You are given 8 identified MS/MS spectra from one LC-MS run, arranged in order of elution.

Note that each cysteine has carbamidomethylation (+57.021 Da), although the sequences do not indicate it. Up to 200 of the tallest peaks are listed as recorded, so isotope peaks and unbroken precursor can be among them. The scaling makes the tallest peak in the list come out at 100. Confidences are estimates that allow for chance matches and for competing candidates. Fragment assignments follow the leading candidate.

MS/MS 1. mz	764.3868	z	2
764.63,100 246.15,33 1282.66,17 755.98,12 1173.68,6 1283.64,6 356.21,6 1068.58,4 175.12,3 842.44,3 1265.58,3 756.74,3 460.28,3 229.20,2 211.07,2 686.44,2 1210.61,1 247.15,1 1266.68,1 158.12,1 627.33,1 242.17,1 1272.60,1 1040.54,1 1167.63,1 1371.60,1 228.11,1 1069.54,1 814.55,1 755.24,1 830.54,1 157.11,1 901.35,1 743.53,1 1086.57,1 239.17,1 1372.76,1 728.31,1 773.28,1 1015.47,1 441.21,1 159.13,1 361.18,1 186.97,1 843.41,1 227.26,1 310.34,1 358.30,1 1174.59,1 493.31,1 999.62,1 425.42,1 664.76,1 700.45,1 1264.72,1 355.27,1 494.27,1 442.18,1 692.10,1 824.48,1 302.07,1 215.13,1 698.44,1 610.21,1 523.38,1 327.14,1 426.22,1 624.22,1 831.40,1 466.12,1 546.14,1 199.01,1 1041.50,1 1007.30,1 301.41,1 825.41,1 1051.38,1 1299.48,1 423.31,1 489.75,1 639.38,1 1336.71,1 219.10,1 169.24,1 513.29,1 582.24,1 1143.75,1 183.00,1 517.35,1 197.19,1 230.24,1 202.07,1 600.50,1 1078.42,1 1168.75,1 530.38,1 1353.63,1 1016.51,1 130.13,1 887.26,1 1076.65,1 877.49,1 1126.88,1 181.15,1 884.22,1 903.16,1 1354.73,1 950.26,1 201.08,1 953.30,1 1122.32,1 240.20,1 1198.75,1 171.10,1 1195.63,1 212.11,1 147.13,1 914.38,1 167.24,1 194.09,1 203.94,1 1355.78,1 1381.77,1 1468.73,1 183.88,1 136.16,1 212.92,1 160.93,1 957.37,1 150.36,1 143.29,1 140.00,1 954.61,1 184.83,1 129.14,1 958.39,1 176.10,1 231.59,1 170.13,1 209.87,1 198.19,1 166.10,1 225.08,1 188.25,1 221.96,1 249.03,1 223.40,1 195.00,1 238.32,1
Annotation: 246.15 y2, 1282.66 b12, 1283.64 b12 iso1, 1068.58 b10, 175.12 y1, 842.44 b8, 1265.58 b12-NH3, 460.28 y4, 229.20 y2-NH3, 1266.68 b12-NH3 iso1, 158.12 y1-NH3, 627.33 b5, 1272.60 y12, 1040.54 a10, 1167.63 b11, 1371.60 y13, 814.55 a8, 830.54 y8, 157.11 y1-H2O, 901.35 y9, 1086.57 y11, 239.17 b2-NH3, 1372.76 y13 iso1, 773.28 y7, 1015.47 y10, 159.13 imm(W), 361.18 y3, 843.41 b8 iso1, 831.40 y8 iso1, 1168.75 b11 iso1, 1016.51 y10 iso1
What it could be: {"RVWANAGSPEVDAR": "99%"}
Chemical formula: C65H102N22O21
Matched intensity: 35%
Neutral mass: 1526.759 Da

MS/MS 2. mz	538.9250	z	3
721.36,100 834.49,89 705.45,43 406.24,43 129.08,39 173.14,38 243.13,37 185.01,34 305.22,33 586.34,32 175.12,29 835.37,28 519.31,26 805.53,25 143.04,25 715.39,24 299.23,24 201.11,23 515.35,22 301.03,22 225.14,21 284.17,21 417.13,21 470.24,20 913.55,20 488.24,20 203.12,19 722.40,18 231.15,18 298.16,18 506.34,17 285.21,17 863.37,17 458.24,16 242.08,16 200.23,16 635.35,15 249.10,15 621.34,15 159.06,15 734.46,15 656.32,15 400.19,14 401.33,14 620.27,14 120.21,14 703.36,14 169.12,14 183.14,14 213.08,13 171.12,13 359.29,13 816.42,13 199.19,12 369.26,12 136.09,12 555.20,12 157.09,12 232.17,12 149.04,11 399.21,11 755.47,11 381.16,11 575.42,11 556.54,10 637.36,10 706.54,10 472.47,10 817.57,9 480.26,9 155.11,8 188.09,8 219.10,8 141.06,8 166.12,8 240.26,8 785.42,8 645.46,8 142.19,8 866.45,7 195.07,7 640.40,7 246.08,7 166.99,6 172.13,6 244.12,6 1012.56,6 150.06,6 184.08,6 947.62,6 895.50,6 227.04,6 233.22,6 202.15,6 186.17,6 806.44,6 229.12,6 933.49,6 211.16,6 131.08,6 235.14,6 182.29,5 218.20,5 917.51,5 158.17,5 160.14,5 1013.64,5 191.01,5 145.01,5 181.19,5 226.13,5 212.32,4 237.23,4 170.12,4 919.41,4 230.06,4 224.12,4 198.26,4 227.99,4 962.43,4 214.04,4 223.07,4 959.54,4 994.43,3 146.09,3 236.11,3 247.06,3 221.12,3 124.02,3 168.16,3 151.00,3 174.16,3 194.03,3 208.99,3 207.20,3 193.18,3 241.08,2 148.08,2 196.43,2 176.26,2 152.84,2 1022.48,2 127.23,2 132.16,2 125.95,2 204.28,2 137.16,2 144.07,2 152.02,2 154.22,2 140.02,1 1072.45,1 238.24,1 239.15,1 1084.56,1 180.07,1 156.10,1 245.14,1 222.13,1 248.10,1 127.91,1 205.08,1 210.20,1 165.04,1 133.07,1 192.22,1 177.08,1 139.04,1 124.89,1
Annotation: 129.08 y1-H2O, 305.22 y9^3+, 284.17 y2, 913.55 y9, 203.12 a2, 231.15 b2, 200.23 y3^2+, 635.35 y13^2+, 656.32 y6, 213.08 b2-H2O, 555.20 y5, 399.21 y3, 755.47 y7, 381.16 y3-H2O, 480.26 b10^2+ or y4-H2O, 1012.56 y10, 1013.64 y10 iso1, 959.54 b10
What it could be: {"DDDGSIVGTVTGVDHK": "90%"}
Chemical formula: C66H107N19O28
Matched intensity: 15%
Neutral mass: 1613.753 Da

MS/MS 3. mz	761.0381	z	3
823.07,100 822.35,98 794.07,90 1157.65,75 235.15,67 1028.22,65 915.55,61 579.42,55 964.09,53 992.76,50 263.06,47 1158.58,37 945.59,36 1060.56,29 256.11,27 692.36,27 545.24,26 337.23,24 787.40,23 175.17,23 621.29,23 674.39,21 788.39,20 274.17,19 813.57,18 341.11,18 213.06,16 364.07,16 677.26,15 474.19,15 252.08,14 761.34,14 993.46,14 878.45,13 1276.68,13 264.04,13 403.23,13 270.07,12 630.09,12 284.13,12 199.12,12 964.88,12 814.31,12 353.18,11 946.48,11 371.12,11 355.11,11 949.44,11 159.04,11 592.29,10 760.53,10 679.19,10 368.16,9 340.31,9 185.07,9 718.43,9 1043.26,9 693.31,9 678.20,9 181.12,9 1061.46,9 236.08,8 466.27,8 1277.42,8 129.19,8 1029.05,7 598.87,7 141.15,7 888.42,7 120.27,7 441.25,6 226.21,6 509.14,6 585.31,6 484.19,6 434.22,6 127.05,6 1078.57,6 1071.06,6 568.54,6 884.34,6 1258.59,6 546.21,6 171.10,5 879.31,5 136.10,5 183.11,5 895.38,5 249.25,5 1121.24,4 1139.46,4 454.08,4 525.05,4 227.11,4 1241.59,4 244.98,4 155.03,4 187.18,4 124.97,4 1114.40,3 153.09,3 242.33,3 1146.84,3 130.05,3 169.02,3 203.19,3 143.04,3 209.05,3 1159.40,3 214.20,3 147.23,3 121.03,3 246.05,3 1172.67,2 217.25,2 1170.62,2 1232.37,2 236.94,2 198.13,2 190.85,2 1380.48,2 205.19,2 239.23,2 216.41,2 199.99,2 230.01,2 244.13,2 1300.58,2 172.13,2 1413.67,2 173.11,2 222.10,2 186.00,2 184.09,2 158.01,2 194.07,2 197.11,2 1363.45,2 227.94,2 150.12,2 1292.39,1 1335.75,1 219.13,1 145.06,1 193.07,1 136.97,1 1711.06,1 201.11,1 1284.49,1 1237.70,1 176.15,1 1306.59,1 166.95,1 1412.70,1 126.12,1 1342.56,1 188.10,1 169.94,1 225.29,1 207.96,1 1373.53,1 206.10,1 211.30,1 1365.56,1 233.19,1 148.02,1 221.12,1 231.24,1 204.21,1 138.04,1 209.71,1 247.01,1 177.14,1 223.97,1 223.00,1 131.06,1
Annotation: 822.35 y16^2+, 794.07 y15^2+, 1028.22 y20^2+, 915.55 y17^2+, 964.09 y18^2+, 992.76 y19^2+, 1060.56 y10-H2O, 256.11 y2-H2O, 692.36 y6, 337.23 b4-H2O, 175.17 y1, 621.29 y5, 674.39 y6-H2O, 274.17 y2, 813.57 y16-H2O^2+, 677.26 b7-H2O, 474.19 y4, 878.45 y8, 1276.68 y12, 270.07 a3, 199.12 a2, 355.11 b4, 949.44 y9, 159.04 imm(W), 693.31 y6 iso1, 678.20 b7-H2O iso1, 1061.46 y10-H2O iso1, 120.27 imm(F), 434.22 b5-H2O, 1078.57 y10, 1258.59 y12-H2O, 879.31 y8 iso1, 209.05 b2-H2O
What it could be: {"EPAGPWGPGRPTEAADAFEAVR": "98%"}
Chemical formula: C101H149N29O32
Matched intensity: 42%
Neutral mass: 2280.092 Da

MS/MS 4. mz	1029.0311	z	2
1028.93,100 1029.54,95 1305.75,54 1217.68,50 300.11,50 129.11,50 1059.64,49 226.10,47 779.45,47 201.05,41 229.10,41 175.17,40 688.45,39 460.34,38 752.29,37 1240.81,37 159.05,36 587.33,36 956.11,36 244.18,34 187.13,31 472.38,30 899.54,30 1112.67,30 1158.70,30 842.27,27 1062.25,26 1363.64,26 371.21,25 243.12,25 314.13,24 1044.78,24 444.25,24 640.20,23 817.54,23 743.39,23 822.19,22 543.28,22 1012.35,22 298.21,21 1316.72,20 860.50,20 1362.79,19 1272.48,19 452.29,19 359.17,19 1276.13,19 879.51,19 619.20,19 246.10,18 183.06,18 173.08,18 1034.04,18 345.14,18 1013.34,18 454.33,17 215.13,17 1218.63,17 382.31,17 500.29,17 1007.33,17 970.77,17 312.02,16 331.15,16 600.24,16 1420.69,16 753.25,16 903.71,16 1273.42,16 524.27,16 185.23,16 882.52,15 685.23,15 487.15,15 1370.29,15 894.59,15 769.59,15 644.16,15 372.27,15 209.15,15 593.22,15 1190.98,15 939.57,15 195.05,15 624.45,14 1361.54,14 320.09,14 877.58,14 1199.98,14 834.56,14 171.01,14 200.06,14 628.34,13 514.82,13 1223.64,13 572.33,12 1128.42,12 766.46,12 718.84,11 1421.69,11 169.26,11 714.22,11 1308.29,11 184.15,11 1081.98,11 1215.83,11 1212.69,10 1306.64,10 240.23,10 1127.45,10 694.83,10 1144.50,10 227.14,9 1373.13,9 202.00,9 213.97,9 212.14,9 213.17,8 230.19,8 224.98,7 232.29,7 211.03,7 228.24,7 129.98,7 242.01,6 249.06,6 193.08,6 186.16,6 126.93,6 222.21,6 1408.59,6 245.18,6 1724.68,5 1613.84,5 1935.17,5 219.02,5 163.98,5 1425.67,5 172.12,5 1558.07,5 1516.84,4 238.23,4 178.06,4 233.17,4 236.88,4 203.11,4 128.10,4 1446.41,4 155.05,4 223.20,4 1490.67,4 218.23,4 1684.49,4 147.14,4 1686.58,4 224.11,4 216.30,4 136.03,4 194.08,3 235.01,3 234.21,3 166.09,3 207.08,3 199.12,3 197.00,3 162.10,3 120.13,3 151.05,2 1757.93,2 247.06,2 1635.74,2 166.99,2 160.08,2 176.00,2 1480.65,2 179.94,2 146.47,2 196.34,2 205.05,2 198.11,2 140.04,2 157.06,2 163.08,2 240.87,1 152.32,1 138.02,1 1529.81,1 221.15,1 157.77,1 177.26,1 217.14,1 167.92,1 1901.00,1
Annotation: 1305.75 y11, 300.11 b3, 1059.64 y9, 779.45 y13^2+, 175.17 y1, 688.45 y6, 752.29 b7, 1240.81 b11, 159.05 a2, 587.33 y5, 187.13 b2, 472.38 y4-H2O or a5, 899.54 b8, 1158.70 y10, 371.21 b4, 817.54 y7, 879.51 y15^2+, 500.29 b5, 1420.69 y12, 753.25 b7 iso1, 1421.69 y12 iso1, 1212.69 a11, 1306.64 y11 iso1, 1127.45 b10, 120.13 imm(F), 1757.93 y15, 157.06 y1-H2O
What it could be: {"SVLAEHDFVEIETPTLTR": "99%"}
Chemical formula: C91H145N23O31
Matched intensity: 25%
Neutral mass: 2056.048 Da

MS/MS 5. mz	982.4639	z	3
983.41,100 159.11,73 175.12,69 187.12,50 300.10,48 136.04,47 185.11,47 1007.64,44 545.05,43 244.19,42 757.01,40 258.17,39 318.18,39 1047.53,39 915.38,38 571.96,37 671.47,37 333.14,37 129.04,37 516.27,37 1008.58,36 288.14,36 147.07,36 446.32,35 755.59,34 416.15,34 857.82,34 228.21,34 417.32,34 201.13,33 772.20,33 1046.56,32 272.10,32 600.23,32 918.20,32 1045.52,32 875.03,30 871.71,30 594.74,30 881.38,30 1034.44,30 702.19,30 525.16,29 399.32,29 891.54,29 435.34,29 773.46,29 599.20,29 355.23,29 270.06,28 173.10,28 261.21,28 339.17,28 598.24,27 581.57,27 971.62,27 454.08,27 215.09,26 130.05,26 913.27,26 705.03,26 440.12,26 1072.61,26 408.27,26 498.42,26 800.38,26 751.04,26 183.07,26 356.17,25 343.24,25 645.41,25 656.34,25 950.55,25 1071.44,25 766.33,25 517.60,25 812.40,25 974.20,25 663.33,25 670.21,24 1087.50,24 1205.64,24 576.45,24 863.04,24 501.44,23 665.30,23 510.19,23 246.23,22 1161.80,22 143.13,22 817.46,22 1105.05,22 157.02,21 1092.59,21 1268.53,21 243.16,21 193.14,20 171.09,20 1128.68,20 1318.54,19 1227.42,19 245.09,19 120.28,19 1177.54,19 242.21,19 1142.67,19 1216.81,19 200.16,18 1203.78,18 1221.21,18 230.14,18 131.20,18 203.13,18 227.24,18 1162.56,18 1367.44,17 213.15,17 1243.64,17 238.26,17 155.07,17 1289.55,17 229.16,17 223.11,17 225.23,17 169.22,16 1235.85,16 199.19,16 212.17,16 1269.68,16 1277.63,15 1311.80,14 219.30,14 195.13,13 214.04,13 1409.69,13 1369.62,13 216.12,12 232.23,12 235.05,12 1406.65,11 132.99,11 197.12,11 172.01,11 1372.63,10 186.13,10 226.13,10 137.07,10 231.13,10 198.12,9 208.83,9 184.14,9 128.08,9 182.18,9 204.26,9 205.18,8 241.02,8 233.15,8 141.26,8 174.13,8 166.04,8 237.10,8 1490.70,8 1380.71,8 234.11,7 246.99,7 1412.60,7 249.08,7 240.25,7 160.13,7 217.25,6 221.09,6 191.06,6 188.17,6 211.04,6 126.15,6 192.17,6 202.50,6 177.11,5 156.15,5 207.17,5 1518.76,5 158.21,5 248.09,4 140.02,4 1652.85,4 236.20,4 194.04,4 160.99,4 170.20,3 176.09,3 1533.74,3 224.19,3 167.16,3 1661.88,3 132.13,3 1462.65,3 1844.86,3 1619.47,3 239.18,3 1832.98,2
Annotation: 175.12 y1, 915.38 y17^2+, 671.47 b8, 272.10 y2, 355.23 y3-H2O or b4-NH3, 598.24 y6, 800.38 y8, 656.34 y18^3+, 501.44 y14^3+, 157.02 y1-H2O, 120.28 imm(F), 1380.71 y27^2+
What it could be: {"QGADGQGGPPDHPTEVFERIGDSGPATPR": "90%"}
Chemical formula: C124H189N39O45
Matched intensity: 9%
Neutral mass: 2944.370 Da

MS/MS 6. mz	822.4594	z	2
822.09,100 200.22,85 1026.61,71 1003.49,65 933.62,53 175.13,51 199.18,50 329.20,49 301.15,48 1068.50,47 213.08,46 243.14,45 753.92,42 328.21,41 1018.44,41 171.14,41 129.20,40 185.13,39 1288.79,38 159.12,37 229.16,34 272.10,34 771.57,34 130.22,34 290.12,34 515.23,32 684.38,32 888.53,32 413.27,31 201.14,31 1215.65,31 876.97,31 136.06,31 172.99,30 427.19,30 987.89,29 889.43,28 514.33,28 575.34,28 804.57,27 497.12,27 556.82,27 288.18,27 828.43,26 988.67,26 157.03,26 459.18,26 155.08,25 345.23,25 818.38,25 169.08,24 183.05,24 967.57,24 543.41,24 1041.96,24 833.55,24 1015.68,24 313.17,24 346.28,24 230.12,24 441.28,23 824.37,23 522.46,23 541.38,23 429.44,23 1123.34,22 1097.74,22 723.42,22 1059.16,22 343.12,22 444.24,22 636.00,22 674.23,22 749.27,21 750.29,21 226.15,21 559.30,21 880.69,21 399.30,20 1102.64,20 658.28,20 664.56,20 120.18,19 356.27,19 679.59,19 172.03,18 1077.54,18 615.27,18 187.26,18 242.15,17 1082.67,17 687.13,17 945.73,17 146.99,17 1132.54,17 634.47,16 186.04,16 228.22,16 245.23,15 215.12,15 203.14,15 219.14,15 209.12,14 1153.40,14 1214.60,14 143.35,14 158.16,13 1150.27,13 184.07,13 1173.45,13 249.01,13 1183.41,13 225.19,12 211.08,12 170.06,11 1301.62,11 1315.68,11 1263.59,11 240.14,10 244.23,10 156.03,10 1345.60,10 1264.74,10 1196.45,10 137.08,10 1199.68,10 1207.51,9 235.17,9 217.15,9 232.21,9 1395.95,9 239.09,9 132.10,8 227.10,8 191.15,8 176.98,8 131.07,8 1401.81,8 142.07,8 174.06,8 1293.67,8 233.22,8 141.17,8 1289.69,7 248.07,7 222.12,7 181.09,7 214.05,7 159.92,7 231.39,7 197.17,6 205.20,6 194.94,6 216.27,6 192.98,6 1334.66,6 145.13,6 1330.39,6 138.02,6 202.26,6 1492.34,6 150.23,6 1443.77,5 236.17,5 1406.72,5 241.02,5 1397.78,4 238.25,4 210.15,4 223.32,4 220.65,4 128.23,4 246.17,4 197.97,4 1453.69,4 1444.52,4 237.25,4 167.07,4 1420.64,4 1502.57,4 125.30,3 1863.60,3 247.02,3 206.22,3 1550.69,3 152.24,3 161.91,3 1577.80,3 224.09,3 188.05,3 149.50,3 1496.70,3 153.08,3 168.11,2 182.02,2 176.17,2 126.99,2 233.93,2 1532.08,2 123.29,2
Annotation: 175.13 y1, 1068.50 y10, 243.14 b2, 328.21 a3, 1288.79 y12, 684.38 y6, 413.27 b4, 136.06 imm(Y), 514.33 y4, 288.18 y2, 157.03 y1-H2O, 967.57 y9, 226.15 b2-NH3, 559.30 b5-NH3, 399.30 y7^2+ or y3-H2O, 356.27 b3, 215.12 a2, 225.19 b2-H2O, 1401.81 y13, 1289.69 y12 iso1
What it could be: {"NQLGYTVALGIPELR": "90%"}
Chemical formula: C74H122N20O22
Matched intensity: 15%
Neutral mass: 1642.904 Da

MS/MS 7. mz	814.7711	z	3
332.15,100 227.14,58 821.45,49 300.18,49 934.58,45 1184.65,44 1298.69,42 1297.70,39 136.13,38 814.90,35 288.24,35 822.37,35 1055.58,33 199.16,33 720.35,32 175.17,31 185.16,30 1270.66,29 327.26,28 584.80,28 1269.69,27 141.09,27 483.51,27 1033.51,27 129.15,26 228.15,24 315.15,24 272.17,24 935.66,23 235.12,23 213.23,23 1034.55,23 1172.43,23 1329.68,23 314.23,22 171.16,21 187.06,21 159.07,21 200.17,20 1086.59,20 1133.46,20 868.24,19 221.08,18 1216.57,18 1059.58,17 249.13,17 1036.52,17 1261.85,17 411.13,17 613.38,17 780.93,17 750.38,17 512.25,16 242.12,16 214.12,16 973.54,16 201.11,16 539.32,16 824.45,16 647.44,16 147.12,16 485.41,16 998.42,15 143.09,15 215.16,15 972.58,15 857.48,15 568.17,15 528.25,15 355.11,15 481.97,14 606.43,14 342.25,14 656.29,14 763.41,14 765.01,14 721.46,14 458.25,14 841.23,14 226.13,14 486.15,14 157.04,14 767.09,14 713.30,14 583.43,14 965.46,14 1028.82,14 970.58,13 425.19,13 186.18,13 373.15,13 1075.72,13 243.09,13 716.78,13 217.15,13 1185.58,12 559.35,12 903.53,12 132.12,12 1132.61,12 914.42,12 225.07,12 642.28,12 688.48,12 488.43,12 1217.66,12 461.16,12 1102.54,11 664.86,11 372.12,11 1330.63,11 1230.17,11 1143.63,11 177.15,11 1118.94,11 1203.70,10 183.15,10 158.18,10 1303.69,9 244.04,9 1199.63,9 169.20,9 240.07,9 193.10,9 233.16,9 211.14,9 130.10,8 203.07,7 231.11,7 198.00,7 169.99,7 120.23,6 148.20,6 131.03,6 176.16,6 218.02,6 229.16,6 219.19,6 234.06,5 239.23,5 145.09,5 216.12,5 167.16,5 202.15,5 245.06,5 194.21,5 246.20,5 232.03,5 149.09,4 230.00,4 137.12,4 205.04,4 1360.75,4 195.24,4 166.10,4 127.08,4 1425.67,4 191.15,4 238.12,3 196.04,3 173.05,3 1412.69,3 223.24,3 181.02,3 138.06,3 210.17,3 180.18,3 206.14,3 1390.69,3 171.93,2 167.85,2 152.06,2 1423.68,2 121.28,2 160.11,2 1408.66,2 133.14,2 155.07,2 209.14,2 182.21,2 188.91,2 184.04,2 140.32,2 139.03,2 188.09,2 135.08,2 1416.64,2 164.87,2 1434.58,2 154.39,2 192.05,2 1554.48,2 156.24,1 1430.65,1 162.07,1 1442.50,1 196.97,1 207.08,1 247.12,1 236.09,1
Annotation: 821.45 y7, 934.58 y8, 136.13 imm(Y), 288.24 y2, 1055.58 b12, 720.35 y6, 175.17 y1, 584.80 b13^2+, 1033.51 y9, 935.66 y8 iso1, 613.38 b6, 242.12 b2, 998.42 b11, 528.25 b12^2+, 721.46 y6 iso1, 1203.70 y11
What it could be: {"LQTAAQAAGDAGLAGLVITPGYDLR": "90%"}
Chemical formula: C107H176N30O35
Matched intensity: 16%
Neutral mass: 2441.291 Da

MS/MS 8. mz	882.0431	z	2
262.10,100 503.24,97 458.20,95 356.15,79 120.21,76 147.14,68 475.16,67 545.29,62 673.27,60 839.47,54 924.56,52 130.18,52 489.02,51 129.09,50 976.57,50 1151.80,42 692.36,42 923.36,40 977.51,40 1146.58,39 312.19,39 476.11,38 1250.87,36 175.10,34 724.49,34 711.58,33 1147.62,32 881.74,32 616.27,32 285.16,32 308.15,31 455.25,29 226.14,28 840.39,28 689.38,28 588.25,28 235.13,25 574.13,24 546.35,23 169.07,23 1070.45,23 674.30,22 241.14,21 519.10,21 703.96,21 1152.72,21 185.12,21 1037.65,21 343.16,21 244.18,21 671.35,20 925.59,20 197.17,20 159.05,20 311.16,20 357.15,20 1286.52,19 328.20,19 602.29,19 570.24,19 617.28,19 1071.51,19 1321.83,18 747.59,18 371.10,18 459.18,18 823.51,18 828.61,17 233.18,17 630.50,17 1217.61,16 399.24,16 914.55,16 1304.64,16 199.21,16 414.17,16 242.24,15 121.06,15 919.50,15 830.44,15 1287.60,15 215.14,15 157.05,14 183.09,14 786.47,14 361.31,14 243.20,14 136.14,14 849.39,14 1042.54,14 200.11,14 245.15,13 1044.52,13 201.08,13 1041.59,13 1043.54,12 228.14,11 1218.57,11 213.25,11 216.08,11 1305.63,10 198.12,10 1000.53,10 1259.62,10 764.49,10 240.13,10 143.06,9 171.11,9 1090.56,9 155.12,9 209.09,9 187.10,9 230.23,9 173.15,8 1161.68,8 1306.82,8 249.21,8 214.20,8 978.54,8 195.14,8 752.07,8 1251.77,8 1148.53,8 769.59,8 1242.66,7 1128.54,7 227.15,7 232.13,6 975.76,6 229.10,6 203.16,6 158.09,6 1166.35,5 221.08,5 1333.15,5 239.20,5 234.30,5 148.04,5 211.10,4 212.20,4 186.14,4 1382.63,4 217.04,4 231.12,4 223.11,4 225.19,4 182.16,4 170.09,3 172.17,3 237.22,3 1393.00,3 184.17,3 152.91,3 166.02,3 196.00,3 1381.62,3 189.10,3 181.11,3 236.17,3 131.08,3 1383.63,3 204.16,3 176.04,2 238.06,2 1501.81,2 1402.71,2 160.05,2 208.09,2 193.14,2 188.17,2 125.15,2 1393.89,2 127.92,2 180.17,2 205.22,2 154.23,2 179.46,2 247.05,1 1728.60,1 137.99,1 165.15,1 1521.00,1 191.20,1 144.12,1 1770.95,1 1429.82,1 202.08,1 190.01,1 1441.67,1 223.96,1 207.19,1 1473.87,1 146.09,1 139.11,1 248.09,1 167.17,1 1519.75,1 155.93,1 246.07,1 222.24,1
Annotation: 839.47 b8, 924.56 y8, 1151.80 y10, 1250.87 y11, 175.10 y1, 724.49 y6, 840.39 b8 iso1, 1152.72 y10 iso1, 1037.65 y9, 343.16 a3, 925.59 y8 iso1, 1321.83 y12, 371.10 b3, 823.51 y7, 414.17 a4, 215.14 a2, 157.05 y1-H2O, 1251.77 y11 iso1, 225.19 b2-H2O, 1393.00 y13, 1393.89 y13 iso1
What it could be: {"LEQAAVNLTVPILLIR": "90%"}
Chemical formula: C81H143N21O22
Matched intensity: 15%
Neutral mass: 1762.072 Da

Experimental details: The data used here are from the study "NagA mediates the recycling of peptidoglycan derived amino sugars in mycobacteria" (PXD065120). This sample is of Mycolicibacterium smegmatis origin. Recorded for this sample: material: whole cells; medium: Middlebrook 7H9; time: mid-exponential phase (OD600 0.8); genotype: nagA deletion mutant. Digestion protease: trypsin. Instrument: Orbitrap Fusion. Low-resolution MS/MS; allow 0.5 m/z on fragment masses.